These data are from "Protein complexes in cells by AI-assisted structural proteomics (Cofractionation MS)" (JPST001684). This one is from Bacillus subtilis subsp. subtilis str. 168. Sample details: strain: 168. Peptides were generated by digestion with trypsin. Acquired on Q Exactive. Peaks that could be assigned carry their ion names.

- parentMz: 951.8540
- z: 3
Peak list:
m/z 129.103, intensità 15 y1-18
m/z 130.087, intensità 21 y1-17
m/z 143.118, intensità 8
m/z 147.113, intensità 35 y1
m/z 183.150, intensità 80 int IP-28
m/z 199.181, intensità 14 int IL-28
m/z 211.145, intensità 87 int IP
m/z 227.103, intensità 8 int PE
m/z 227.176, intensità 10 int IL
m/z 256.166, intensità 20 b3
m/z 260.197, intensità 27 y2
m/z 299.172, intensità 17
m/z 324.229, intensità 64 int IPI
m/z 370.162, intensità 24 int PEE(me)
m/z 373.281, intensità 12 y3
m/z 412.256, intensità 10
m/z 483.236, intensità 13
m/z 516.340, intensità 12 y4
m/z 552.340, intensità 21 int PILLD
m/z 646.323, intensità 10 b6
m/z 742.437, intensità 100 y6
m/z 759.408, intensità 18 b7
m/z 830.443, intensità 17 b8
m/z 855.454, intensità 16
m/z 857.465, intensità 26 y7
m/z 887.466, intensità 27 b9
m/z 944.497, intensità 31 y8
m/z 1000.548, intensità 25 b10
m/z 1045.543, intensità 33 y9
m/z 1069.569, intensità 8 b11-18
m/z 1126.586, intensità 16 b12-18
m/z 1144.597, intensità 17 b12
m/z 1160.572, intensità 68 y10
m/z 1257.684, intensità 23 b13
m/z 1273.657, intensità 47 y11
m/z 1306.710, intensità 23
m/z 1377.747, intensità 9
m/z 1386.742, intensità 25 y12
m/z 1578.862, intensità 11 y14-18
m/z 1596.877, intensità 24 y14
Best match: AALFDQLAGISGIPILLDTSDPEE(me)IIK - high
Modifications: methylation on E24
Elemental formula: C130H213N29O42
Calculated mass: 2852.5423 Da
Share of listed intensity explained: 91%
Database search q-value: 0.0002
Organism: Bacillus subtilis
Precursor neutral mass: 2852.540 Da
Order not shown by the fragments: A1-L3, F4-Q6, S11-G12, P14-I15, P22-E23